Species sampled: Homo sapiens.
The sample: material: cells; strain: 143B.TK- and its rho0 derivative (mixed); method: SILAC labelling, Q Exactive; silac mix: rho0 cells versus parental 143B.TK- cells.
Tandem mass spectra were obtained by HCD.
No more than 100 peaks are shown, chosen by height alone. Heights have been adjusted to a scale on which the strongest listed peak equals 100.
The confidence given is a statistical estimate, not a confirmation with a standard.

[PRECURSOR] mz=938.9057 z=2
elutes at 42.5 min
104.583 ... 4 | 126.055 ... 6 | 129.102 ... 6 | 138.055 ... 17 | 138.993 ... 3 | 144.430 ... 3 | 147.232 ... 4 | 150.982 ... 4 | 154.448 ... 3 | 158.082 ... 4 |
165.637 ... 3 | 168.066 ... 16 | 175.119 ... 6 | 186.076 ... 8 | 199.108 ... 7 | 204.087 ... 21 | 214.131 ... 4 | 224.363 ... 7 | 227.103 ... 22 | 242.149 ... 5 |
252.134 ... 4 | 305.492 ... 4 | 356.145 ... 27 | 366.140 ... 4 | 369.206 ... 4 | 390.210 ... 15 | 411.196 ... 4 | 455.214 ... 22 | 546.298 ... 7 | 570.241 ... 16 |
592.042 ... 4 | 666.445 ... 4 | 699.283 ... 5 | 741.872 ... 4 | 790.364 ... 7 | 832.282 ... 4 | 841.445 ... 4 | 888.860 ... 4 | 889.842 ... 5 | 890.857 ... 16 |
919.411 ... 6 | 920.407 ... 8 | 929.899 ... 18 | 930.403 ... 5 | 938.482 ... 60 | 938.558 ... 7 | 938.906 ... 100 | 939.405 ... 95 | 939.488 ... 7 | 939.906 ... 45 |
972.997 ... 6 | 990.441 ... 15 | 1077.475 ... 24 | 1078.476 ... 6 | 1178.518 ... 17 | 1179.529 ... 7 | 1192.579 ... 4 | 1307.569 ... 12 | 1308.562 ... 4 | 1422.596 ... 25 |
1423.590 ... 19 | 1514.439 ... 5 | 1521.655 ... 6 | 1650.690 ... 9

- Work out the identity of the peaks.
  y1 at 175.119, y3 at 390.210, y5 at 546.298, y7 at 790.364, y8 at 919.411, y9 at 990.441, y10 at 1077.475, y11 at 1178.518, y12 at 1307.569, y13 at 1422.596, y14 at 1521.655, y15 at 1650.690, b2 at 227.103, b3 at 356.145, b4 at 455.214, b5 at 570.241, b6 at 699.283, a2 at 199.108, precursor-H2O 2+ at 929.899, precursor 2+ at 938.906, precursor-H2O 2+ M+1 at 930.403, precursor 2+ M+1 at 939.405, precursor 2+ M+2 at 939.906, y10 M+1 at 1078.476, y11 M+1 at 1179.529, y12 M+1 at 1308.562, y13 M+1 at 1423.590

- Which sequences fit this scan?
  PEEVDETSAEDEGVSQR 99%

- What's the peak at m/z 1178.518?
  The ion y11 gives the peak at m/z 1178.518; it corresponds to the last 11 residues (TSAEDEGVSQR), charge 1+.

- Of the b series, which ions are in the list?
  b2, b3, b4, b5 and b6.

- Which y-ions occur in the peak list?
  y1, y3, y5, y7, y8, y9, y10, y11, y12, y13, y14 and y15.